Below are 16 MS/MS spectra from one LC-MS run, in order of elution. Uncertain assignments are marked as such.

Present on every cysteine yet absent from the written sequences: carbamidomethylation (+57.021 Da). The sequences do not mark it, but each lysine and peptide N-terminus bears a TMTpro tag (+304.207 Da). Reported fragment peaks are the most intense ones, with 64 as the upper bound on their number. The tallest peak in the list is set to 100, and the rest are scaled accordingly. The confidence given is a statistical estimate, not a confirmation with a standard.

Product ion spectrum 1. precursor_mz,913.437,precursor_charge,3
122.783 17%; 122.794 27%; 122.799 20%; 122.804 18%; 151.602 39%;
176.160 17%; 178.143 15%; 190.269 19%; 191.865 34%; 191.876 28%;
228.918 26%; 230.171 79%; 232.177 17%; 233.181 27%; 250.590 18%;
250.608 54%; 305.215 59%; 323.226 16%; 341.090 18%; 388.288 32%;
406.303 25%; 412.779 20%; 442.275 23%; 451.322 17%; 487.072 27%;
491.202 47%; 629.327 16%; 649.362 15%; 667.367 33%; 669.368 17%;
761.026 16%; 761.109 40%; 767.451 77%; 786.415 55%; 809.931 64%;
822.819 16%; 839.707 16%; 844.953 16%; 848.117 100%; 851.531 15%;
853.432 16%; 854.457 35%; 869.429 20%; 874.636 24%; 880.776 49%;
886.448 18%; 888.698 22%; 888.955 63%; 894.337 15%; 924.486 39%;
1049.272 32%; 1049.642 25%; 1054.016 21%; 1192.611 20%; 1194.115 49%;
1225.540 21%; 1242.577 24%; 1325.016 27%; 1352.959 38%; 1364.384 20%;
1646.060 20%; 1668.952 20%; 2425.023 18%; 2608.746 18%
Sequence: HS(+79.97)LSGSS(+79.97)PGMKDTPQTPSR
Certainty: 15%
Alternatives: HS(+79.97)LSGS(+79.97)SPGMKDTPQTPSR - 15%; HS(+79.97)LS(+79.97)GSSPGMKDTPQTPSR - 15%; HSLS(+79.97)GSS(+79.97)PGMKDTPQTPSR - 5%
The doubt is over which residue is modified.
Matched peaks, assuming the first: 786.415: y7, 667.367: y9^2, 809.931: y12^2, 442.275: b1, 880.776: precursor-H3PO4^3, 305.215: cleaved tag

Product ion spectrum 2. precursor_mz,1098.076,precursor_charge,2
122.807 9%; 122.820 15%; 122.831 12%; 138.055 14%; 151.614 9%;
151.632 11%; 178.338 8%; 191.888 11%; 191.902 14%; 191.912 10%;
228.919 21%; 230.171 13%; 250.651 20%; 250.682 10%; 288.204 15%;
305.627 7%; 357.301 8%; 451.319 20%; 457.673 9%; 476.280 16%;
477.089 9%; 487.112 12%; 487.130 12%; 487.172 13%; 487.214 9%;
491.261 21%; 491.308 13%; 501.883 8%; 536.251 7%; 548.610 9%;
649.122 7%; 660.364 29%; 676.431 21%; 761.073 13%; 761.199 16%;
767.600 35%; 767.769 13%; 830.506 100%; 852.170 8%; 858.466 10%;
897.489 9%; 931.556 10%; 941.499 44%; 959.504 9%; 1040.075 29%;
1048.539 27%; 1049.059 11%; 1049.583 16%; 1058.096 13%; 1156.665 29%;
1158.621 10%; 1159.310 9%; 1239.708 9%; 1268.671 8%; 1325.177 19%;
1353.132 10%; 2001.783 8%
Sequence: NGPSPTT(+79.97)PQTPGPQK
Certainty: 98%
Matched peaks: 451.319: y1, 676.431: y3, 830.506: y5, 931.556: y6, 1156.665: y8, 476.280: b2, 660.364: b4, 858.466: b6, 1239.708: y9-H3PO4, 941.499: b7-H3PO4

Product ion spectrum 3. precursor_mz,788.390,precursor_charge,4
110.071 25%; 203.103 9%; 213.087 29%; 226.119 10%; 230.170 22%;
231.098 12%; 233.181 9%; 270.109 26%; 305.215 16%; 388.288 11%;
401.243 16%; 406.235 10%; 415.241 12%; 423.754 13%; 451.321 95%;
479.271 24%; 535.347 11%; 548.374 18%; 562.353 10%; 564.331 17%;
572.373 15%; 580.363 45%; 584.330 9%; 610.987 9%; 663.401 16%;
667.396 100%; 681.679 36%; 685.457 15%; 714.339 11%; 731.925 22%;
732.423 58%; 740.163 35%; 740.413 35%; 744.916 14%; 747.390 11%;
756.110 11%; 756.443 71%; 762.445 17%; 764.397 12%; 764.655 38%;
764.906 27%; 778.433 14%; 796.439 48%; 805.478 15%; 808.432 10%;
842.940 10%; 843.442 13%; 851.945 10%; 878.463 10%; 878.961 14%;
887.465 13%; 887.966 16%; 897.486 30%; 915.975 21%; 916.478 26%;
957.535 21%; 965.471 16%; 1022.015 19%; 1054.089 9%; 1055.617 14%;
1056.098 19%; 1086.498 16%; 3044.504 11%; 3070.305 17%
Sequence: SATVS(+79.97)PQPSHHSLSAGPDLTESEK
Certainty: 90%
Matched peaks: 451.321: y1, 580.363: y2, 667.396: y3, 796.439: y4, 897.486: y5, 887.966: y14^2, 564.331: b3, 663.401: b4, 714.339: b18^3, 562.353: y2-H2O, 778.433: y4-H2O, 878.961: y14-H2O^2, 732.423: b5-H3PO4, 957.535: b7-H3PO4, 808.432: b13-H3PO4^2, 851.945: b14-H3PO4^2, 887.465: b15-H3PO4^2, 915.975: b16-H3PO4^2, 1022.015: b18-H3PO4^2, 203.103: internal TE-CO, 213.087: internal PD, 226.119: internal PQ, 231.098: internal TE, 270.109: internal GPD, 110.071: imm. H, 305.215: cleaved tag, 916.478: b16-H3PO4^2 13C

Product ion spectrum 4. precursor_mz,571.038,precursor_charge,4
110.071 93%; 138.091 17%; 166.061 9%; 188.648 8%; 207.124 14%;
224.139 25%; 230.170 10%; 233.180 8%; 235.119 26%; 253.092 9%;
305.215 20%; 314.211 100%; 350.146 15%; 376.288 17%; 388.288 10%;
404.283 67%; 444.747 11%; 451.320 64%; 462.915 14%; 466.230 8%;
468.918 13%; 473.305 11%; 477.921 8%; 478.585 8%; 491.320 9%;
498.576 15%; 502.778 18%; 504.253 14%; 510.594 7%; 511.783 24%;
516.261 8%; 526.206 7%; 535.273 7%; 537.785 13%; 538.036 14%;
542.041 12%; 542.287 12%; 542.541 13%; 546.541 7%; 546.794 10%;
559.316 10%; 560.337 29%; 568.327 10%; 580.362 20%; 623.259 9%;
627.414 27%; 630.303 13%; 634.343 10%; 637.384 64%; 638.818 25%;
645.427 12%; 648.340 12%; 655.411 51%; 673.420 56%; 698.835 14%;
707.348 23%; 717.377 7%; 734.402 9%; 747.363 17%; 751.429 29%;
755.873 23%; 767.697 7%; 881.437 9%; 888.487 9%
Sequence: VSS(+79.97)IPHDLCHNGEK
Certainty: 90%
Alternatives: VS(+79.97)SIPHDLCHNGEK - 10%
The doubt is over which residue is modified.
Matched peaks, assuming the first: 451.320: y1, 580.362: y2, 637.384: y3, 751.429: y4, 888.487: y5, 444.747: y5^2, 638.818: y8^2, 707.348: y9^2, 755.873: y10^2, 504.253: y10^3, 404.283: b1, 491.320: b2, 734.402: y4-NH3, 630.303: y8-NH3^2, 698.835: y9-NH3^2, 747.363: y10-NH3^2, 473.305: b2-H2O, 560.337: b3-H3PO4, 673.420: b4-H3PO4, 511.783: b7-H3PO4^2, 568.327: b8-H3PO4^2, 648.340: b9-H3PO4^2, 376.288: a1, 546.541: precursor-H3PO4^4, 207.124: internal PH-CO, 235.119: internal PH, 253.092: internal HD, 350.146: internal PHD, 526.206: internal HDLC, 623.259: internal PHDLC, 110.071: imm. H, 305.215: cleaved tag, 546.794: precursor-H3PO4^4 13C

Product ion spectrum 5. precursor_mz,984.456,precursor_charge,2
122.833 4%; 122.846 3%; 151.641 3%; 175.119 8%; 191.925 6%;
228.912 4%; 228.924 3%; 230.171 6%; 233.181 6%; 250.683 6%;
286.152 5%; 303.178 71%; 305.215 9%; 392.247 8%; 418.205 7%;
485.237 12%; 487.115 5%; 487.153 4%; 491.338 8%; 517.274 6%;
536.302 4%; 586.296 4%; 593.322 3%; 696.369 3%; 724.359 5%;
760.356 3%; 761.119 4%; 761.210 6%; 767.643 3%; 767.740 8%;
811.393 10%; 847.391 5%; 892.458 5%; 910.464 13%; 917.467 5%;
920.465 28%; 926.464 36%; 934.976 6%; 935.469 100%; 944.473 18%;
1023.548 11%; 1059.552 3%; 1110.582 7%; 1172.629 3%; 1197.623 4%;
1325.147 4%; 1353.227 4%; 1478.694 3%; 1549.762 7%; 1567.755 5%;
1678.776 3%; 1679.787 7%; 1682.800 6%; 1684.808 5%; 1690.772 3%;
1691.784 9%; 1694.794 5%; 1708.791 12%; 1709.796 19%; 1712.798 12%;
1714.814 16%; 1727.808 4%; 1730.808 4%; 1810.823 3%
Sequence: SGSGMSVISSSS(+79.97)VDQR
Certainty: 80%
Alternatives: SGSGMSVISSS(+79.97)SVDQR - 15%
The doubt is over which residue is modified.
Matched peaks, assuming the first: 175.119: y1, 303.178: y2, 418.205: y3, 517.274: y4, 392.247: b1, 536.302: b3, 593.322: b4, 724.359: b5, 811.393: b6, 910.464: b7, 1023.548: b8, 1110.582: b9, 1197.623: b10, 286.152: y2-NH3, 586.296: y5-H3PO4, 760.356: y7-H3PO4, 847.391: y8-H3PO4, 1059.552: y10-H3PO4, 1478.694: y15-H3PO4, 892.458: b7-H2O, 1567.755: b14-H3PO4, 696.369: a5, 935.469: precursor-H3PO4^2, 305.215: cleaved tag

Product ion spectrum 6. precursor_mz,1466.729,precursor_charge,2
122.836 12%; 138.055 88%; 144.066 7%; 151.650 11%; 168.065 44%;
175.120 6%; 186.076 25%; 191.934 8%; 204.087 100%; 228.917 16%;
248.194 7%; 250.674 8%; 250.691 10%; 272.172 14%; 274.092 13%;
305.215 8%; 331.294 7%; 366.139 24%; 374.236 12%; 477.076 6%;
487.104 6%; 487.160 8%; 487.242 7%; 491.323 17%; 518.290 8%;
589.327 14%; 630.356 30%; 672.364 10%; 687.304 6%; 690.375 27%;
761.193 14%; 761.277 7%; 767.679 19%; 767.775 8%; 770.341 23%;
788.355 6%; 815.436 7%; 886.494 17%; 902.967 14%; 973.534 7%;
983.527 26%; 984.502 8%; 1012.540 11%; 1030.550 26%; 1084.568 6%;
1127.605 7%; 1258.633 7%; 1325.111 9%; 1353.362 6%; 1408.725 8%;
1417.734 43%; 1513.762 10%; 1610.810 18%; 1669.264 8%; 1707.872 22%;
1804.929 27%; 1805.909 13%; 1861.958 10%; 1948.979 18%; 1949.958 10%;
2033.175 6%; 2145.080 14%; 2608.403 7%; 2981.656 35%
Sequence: S(+79.97)SGATPVSGPPPPSASSTPAGQPTAVSR
Certainty: 90%
Alternatives: SS(+79.97)GATPVSGPPPPSASSTPAGQPTAVSR - 10%
The doubt is over which residue is modified.
Matched peaks, assuming the first: 175.120: y1, 630.356: y6, 815.436: y8, 983.527: y10, 1084.568: y11, 1258.633: y13, 1513.762: y16, 1610.810: y17, 1707.872: y18, 1804.929: y19, 902.967: y19^2, 1861.958: y20, 1948.979: y21, 2145.080: y23, 687.304: b4, 788.355: b5, 518.290: b3-H3PO4, 589.327: b4-H3PO4, 690.375: b5-H3PO4, 770.341: b5-H2O, 886.494: b7-H3PO4, 973.534: b8-H3PO4, 1030.550: b9-H3PO4, 1127.605: b10-H3PO4, 1417.734: precursor-H3PO4^2, 305.215: cleaved tag

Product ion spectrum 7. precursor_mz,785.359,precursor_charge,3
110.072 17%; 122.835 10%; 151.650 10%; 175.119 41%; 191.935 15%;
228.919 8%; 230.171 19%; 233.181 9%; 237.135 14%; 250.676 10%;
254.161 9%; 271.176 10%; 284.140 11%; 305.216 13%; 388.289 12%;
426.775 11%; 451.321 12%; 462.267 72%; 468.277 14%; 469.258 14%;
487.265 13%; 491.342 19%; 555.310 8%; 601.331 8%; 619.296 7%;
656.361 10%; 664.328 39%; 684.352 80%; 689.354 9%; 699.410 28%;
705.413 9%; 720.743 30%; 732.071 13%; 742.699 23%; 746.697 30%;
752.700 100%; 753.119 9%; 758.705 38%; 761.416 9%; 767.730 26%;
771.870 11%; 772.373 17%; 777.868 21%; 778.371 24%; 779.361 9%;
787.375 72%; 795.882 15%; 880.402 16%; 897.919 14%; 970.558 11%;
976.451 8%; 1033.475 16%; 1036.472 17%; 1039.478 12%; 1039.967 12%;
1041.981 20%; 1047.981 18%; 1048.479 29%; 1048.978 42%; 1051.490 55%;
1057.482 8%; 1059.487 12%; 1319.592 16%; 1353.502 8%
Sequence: YSEPRPWSS(+79.97)TDSDSSLR
Certainty: 70%
Alternatives: YSEPRPWS(+79.97)STDSDSSLR - 25%
The doubt is over which residue is modified.
Matched peaks, assuming the first: 175.119: y1, 462.267: y4, 664.328: y6, 779.361: y7, 880.402: y8, 468.277: b1, 555.310: b2, 684.352: b3, 469.258: b5^2, 271.176: y2-NH3, 1319.592: y12-H3PO4, 897.919: b13-H3PO4^2, 656.361: a3, 752.700: precursor-H3PO4^3, 305.216: cleaved tag

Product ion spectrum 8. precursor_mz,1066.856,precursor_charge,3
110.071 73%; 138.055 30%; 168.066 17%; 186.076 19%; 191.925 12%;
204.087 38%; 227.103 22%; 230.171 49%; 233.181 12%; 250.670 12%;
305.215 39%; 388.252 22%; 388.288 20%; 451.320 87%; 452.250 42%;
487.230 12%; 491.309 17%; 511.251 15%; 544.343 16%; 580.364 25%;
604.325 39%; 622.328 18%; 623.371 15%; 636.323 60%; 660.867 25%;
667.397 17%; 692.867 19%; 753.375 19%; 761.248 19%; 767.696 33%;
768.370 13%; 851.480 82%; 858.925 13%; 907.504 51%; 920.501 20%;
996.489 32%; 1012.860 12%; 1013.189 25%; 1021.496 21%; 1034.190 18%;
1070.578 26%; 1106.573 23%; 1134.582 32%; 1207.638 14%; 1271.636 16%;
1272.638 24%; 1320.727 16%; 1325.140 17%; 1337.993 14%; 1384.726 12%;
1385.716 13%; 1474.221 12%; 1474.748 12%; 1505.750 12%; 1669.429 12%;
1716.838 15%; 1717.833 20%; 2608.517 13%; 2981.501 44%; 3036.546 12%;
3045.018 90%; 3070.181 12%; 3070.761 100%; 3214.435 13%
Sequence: M(+15.99)PETNQLHLPNPSSQADS(+79.97)PSSEK
Certainty: 99%
Matched peaks: 451.320: y1, 580.364: y2, 667.397: y3, 851.480: y5, 452.250: b1, 1021.496: b6, 1134.582: b7, 1271.636: b8, 636.323: b8^2, 1384.726: b9, 692.867: b9^2, 920.501: y6-H3PO4, 1106.573: y8-H3PO4, 1505.750: y12-H3PO4, 753.375: y12-H3PO4^2, 1716.838: y14-H3PO4, 858.925: y14-H3PO4^2, 1070.578: b7-CH4SO, 1207.638: b8-CH4SO, 1320.727: b9-CH4SO, 1034.190: precursor-H3PO4^3, 110.071: imm. H, 305.215: cleaved tag, 1272.638: b8 13C, 1717.833: y14-H3PO4 13C

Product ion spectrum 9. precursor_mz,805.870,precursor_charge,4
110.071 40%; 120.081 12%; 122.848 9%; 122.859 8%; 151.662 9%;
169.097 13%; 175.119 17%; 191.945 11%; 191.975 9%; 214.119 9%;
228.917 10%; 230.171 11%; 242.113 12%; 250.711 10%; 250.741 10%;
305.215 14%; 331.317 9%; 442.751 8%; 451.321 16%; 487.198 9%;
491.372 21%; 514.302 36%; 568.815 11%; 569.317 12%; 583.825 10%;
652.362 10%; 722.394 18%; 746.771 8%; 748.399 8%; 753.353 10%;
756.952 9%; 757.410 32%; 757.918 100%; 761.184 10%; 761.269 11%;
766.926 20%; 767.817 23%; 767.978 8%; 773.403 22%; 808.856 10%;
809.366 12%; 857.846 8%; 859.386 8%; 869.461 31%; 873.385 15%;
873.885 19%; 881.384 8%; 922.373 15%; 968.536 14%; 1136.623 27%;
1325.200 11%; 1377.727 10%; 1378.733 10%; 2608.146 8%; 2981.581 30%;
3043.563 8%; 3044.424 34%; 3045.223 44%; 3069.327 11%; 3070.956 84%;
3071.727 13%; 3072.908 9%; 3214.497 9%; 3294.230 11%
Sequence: S(+79.97)CSMELHGEGNQEPGSPAVFAHPLER
Certainty: 50%
Alternatives: SCS(+79.97)MELHGEGNQEPGSPAVFAHPLER - 40%
The doubt is over which residue is modified.
Matched peaks, assuming the first: 175.119: y1, 514.302: y4, 722.394: y6, 869.461: y7, 968.536: y8, 1136.623: y10, 568.815: y10^2, 1377.727: y13, 857.846: b12^2, 922.373: b13^2, 881.384: b5-H3PO4, 808.856: b12-H3PO4^2, 873.385: b13-H3PO4^2, 242.113: internal PGS, 110.071: imm. H, 120.081: imm. F, 305.215: cleaved tag, 569.317: y10^2 13C, 873.885: b13-H3PO4^2 13C, 1378.733: y13 13C

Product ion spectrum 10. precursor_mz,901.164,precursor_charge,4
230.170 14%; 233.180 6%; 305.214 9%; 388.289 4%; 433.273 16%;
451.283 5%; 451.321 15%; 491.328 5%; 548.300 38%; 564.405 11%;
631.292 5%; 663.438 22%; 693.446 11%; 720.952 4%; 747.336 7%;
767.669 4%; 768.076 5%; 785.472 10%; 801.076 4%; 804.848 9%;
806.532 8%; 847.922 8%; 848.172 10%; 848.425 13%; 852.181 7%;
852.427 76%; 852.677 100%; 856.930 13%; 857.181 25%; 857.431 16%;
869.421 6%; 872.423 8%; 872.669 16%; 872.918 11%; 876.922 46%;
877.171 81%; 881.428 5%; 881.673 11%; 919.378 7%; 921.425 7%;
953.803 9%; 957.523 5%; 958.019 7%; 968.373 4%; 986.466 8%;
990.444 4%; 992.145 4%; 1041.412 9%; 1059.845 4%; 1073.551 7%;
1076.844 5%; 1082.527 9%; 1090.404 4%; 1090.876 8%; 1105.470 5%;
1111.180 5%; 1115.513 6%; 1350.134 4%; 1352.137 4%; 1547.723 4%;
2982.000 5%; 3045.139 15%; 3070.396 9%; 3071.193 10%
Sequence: QNGSNDSDRY(+79.97)S(+79.97)DNDEDSKIELK
Certainty: 35%
Alternatives: QNGSNDS(+79.97)DRYS(+79.97)DNDEDSKIELK - 25%; QNGS(+79.97)NDSDRYS(+79.97)DNDEDSKIELK - 10%; QNGS(+79.97)NDS(+79.97)DRYSDNDEDSKIELK - 10%
The doubt is over which residue is modified.
Matched peaks, assuming the first: 451.321: y1, 564.405: y2, 693.446: y3, 806.532: y4, 663.438: y6^2, 720.952: y7^2, 785.472: y8^2, 957.523: y11^2, 433.273: b1, 1350.134: y17-H3PO4^2, 990.444: b7-NH3, 1105.470: b8-NH3, 631.292: b9-NH3^2, 305.214: cleaved tag, 958.019: y11^2 13C

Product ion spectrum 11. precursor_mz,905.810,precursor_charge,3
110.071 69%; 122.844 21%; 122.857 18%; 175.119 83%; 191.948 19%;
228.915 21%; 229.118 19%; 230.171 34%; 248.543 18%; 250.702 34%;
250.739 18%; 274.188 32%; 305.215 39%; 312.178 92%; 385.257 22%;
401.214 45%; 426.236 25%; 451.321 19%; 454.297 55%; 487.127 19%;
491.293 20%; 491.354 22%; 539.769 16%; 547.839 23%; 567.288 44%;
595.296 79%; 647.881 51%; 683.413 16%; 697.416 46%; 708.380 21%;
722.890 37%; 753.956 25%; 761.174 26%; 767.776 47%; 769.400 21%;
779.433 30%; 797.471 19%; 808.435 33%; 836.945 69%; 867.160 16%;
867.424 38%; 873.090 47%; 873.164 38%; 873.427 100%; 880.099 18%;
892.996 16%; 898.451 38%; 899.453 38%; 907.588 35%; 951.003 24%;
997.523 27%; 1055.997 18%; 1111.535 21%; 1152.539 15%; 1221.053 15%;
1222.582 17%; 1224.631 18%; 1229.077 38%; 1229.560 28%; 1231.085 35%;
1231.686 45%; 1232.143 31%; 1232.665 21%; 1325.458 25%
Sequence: EKVEAEVLSTDIQPS(+79.97)PER
Certainty: 99%
Matched peaks: 175.119: y1, 401.214: y3, 547.839: b4^2, 647.881: b6^2, 697.416: b7^2, 753.956: b8^2, 797.471: b9^2, 567.288: y5-H3PO4, 808.435: y7-H3PO4, 1111.535: y10-H3PO4, 1224.631: y11-H3PO4, 305.215: cleaved tag

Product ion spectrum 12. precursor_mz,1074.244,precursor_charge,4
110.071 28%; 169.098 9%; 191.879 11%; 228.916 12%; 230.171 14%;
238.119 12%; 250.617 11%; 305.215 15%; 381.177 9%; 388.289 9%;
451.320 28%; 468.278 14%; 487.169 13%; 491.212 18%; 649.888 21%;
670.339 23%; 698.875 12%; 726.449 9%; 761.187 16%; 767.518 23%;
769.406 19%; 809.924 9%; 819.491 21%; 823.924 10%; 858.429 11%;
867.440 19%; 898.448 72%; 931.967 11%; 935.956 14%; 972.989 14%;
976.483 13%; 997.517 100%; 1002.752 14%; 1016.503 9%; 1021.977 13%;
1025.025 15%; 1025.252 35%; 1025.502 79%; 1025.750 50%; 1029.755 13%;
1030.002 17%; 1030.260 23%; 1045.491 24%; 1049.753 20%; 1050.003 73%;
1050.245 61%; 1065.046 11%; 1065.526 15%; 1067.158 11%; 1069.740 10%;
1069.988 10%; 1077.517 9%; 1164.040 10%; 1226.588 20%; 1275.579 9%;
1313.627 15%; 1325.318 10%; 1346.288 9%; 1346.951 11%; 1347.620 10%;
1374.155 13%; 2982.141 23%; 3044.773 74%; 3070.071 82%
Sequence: YSDVEVPASVTGHSFASDGDSGTCS(+79.97)PLRHS(+79.97)FQK
Certainty: 70%
Alternatives: YSDVEVPASVTGHSFASDGDS(+79.97)GTCSPLRHS(+79.97)FQK - 15%; YSDVEVPASVTGHSFASDGDSGT(+79.97)CSPLRHS(+79.97)FQK - 5%
The doubt is over which residue is modified.
Matched peaks, assuming the first: 451.320: y1, 726.449: y3, 698.875: y8^2, 468.278: b1, 670.339: b3, 769.406: b4, 898.448: b5, 997.517: b6, 823.924: b13^2, 867.440: b14^2, 976.483: b16^2, 1077.517: b18^2, 649.888: y8-H3PO4^2, 935.956: y13-H3PO4^2, 1021.977: y15-H3PO4^2, 1275.579: y20-H3PO4^2, 858.429: b14-H2O^2, 931.967: b15-H2O^2, 1049.753: precursor-H3PO4^4, 1069.740: precursor-H2O^4, 1069.988: precursor-NH3^4, 110.071: imm. H, 305.215: cleaved tag, 1050.003: precursor-H3PO4^4 13C, 1050.245: precursor-H3PO4^4 13C2

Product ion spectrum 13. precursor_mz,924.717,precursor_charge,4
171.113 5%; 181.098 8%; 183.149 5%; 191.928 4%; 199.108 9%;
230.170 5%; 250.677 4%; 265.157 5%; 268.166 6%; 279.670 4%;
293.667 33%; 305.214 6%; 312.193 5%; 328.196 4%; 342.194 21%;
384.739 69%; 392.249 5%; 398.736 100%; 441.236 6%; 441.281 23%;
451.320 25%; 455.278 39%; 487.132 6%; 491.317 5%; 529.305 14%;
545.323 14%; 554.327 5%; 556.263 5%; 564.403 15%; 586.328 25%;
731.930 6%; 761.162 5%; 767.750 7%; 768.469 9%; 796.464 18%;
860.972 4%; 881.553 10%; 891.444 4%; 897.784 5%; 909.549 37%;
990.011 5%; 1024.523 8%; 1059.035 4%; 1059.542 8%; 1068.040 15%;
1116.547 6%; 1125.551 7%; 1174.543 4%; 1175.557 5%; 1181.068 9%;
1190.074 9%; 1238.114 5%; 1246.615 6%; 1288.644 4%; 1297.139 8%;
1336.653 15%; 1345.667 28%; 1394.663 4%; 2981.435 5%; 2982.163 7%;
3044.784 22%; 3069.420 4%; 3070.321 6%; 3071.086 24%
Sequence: SVLGDTM(+15.99)LT(+79.97)LVAVDTFADVNLNPTSVVDFLE
Certainty: 30%
Alternatives: SVLGDTM(+15.99)LTLVAVDT(+79.97)FADVNLNPTSVVDFLE - 20%
The doubt is over which residue is modified.
Matched peaks, assuming the first: 392.249: b1, 491.317: b2, 1024.523: b7, 891.444: y8-H2O, 305.214: cleaved tag

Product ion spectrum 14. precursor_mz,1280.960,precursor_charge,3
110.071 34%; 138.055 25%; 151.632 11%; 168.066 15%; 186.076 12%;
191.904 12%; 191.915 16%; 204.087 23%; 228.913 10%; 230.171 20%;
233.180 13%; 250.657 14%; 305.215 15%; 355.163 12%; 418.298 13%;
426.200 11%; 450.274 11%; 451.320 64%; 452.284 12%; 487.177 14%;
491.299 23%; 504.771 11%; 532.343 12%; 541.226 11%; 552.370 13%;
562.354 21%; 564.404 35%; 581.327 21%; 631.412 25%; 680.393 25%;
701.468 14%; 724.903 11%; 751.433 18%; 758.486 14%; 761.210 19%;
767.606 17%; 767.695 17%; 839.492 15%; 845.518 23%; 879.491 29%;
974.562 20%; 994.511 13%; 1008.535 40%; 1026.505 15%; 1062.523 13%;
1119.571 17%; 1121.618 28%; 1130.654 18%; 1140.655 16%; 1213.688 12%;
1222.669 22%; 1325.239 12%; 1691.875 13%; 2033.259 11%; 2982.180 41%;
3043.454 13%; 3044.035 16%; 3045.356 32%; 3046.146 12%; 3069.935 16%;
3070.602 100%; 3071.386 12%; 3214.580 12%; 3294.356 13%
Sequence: FEVAQELTLS(+79.97)SEAPQEADSFM(+15.99)GVESGHIK
Certainty: 50%
Alternatives: FEVAQELTLSS(+79.97)EAPQEADSFM(+15.99)GVESGHIK - 45%
The doubt is over which residue is modified.
Matched peaks, assuming the first: 451.320: y1, 564.404: y2, 701.468: y3, 758.486: y4, 845.518: y5, 974.562: y6, 1130.654: y8, 1026.505: y16^2, 452.284: b1, 581.327: b2, 680.393: b3, 751.433: b4, 879.491: b5, 1008.535: b6, 1121.618: b7, 1222.669: b8, 1213.688: y9-CH4SO, 994.511: y16-CH4SO^2, 1691.875: b13-H3PO4, 355.163: internal PQE, 426.200: internal EAPQ, 541.226: internal PQEAD, 110.071: imm. H, 305.215: cleaved tag

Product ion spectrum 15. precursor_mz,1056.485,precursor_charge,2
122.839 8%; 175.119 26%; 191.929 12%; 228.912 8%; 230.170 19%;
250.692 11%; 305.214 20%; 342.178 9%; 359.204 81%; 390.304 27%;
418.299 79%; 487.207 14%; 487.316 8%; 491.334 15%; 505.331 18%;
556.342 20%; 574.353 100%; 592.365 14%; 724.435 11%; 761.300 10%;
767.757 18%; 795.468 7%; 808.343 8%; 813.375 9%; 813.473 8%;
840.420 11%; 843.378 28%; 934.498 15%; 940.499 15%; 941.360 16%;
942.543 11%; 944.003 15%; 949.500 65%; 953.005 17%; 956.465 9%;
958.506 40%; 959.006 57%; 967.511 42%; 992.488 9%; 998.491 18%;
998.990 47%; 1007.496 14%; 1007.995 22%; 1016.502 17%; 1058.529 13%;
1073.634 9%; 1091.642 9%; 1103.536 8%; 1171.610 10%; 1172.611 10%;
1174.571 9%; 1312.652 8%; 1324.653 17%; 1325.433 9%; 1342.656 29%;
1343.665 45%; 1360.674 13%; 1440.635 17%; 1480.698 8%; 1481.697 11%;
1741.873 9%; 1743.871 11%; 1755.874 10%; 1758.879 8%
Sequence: LSS(+79.97)PAAFLPACSS(+79.97)PSR
Certainty: 90%
Alternatives: LSS(+79.97)PAAFLPACS(+79.97)SPSR - 10%
The doubt is over which residue is modified.
Matched peaks, assuming the first: 175.119: y1, 359.204: y3, 941.360: y8, 1440.635: y13, 418.299: b1, 505.331: b2, 840.420: b5, 1058.529: b7, 1171.610: b8, 342.178: y3-NH3, 843.378: y8-H3PO4, 956.465: y9-H3PO4, 1103.536: y10-H3PO4, 1174.571: y11-H3PO4, 1342.656: y13-H3PO4, 487.316: b2-H2O, 574.353: b3-H3PO4, 813.473: b6-H3PO4, 1073.634: b8-H3PO4, 390.304: a1, 1007.496: precursor-H3PO4^2, 305.214: cleaved tag, 1007.995: precursor-H3PO4^2 13C, 1172.611: b8 13C, 1343.665: y13-H3PO4 13C

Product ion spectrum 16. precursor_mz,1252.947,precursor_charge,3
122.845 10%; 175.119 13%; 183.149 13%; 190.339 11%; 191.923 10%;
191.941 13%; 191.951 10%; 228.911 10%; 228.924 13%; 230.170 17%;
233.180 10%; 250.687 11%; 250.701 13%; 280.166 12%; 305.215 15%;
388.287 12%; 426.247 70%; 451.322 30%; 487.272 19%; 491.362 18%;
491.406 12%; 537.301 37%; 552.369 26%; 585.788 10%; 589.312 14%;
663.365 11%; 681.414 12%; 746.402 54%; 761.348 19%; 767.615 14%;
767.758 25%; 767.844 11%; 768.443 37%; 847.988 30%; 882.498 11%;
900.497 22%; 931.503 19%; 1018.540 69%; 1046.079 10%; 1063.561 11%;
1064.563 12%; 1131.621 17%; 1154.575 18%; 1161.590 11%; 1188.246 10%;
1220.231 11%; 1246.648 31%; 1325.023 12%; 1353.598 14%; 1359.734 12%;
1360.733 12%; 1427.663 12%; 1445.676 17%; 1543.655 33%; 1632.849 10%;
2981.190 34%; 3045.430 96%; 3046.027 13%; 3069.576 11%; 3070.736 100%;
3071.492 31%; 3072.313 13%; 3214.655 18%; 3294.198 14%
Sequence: EQTT(+79.97)PSEEEQPISVNACLIDISYSETK
Certainty: 80%
Alternatives: EQTTPS(+79.97)EEEQPISVNACLIDISYSETK - 15%
The doubt is over which residue is modified.
Matched peaks, assuming the first: 451.322: y1, 552.369: y2, 681.414: y3, 768.443: y4, 931.503: y5, 1018.540: y6, 1131.621: y7, 1246.648: y8, 1359.734: y9, 1632.849: y11, 663.365: b3, 1543.655: b10, 746.402: b4-H3PO4, 1445.676: b10-H3PO4, 305.215: cleaved tag, 1360.733: y9 13C

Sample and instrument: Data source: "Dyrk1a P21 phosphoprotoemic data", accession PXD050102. Organism: Mus musculus. Experimental condition: material: whole brain; time: postnatal day 21; extract: phosphopeptide immunoaffinity enrichment. Digestion of the proteins employed trypsin. Measured on Orbitrap Fusion (HCD).